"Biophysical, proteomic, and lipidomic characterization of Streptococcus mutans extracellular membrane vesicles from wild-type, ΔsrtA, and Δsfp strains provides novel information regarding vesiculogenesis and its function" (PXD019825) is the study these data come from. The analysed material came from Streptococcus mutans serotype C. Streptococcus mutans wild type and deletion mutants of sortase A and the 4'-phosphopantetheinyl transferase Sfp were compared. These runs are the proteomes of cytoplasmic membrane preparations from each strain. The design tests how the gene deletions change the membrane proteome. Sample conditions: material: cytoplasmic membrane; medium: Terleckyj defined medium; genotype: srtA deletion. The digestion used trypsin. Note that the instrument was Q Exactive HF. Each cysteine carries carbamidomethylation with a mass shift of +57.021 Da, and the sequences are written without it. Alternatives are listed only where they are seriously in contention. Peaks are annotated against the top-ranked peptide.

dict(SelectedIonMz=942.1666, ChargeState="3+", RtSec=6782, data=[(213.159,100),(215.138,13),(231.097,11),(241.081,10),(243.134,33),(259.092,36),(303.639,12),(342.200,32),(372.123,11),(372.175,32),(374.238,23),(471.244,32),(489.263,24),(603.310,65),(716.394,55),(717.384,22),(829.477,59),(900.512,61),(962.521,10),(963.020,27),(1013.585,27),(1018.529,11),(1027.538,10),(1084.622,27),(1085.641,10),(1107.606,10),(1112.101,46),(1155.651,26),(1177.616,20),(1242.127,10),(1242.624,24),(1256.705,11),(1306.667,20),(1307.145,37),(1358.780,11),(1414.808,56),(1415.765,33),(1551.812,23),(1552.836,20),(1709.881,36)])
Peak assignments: 374.238: y3; 489.263: y4; 603.310: y5; 716.394: y6; 829.477: y7; 900.512: y8; 1013.585: y9; 1084.622: y10; 1155.651: y11; 1256.705: y12; 1414.808: y14; 962.521: y19 2+; 1112.101: y22 2+; 1177.616: y23 2+; 1242.127: y24 2+; 1306.667: y25 2+; 213.159: b2; 342.200: b3; 471.244: b4; 1018.529: y20-NH3 2+; 215.138: int. TI; 231.097: int. ET; 241.081: int. EE-H2O; 243.134: int. LE; 259.092: int. EE; 372.175: int. LEE; 1242.624: y24 2+ 13C
Likeliest peptide: VLEEMGLETIGTHGTTAALALLNDQVK
Certainty: almost certain
Close rivals: nothing close
Modified residues: none | Chemical formula: C122H206N32O42S | Theoretical neutral mass: 2823.4688 Da | Precursor error: +3.2 ppm | Protein: UPF0210 protein SMU_73 (SMU_73, Q8DWH7) | Location: 284-310 | Taxon: Streptococcus mutans | Neutral mass: 2823.478 Da | Stretches of unproven order: V1-L2, G6-E8, T9-H13, G14-T15, Q25-K27